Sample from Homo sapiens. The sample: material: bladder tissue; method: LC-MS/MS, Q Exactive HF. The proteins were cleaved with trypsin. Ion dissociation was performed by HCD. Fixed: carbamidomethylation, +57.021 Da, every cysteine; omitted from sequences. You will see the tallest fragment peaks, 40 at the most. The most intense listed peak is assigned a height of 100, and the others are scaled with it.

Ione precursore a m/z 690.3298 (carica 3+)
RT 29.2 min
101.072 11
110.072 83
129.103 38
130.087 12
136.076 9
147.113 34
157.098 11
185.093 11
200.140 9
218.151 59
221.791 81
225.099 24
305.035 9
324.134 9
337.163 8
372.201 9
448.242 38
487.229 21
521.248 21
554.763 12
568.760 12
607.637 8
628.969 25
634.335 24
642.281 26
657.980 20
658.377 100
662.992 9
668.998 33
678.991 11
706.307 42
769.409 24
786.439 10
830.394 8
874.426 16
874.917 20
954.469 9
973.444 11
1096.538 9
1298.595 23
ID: PSHAQLHSDYM[Oxidation]QPLTEAK
Posterior probability: 99%
Modifications: oxidation on M11 | Precursor mass error: -0.4 ppm | Share of listed intensity explained: 81% | Cleavages seen: 13 of 17 | From protein: Xaa-Pro aminopeptidase 3 (XPNPEP3, Q9NQH7) | Protein's organism: Homo sapiens | Order not fixed by the main ion series: A4-Q5, S8-D9, P13-L14, T15-E16
Assigned peaks:
immonium Q: 101.072
immonium H: 110.072
y1-H2O: 129.103
y1-NH3: 130.087
immonium Y: 136.076
y1: 147.113
a2: 157.098
b2: 185.093
y2-H2O: 200.140
y2: 218.151
int. SH: 225.099
int. HAQ: 337.163
y4: 448.242
b9^2: 487.229
b5: 521.248
b10^2: 568.760
y16^3: 628.969
b6: 634.335
b11^2: 642.281
y17^3: 657.980
y6: 658.377
precursor-CH4SO^3: 668.998
b12^2: 706.307
y7-NH3: 769.409
y7: 786.439
y14-NH3^2: 830.394
y15^2: 874.426
b9: 973.444
y9: 1096.538
y11: 1298.595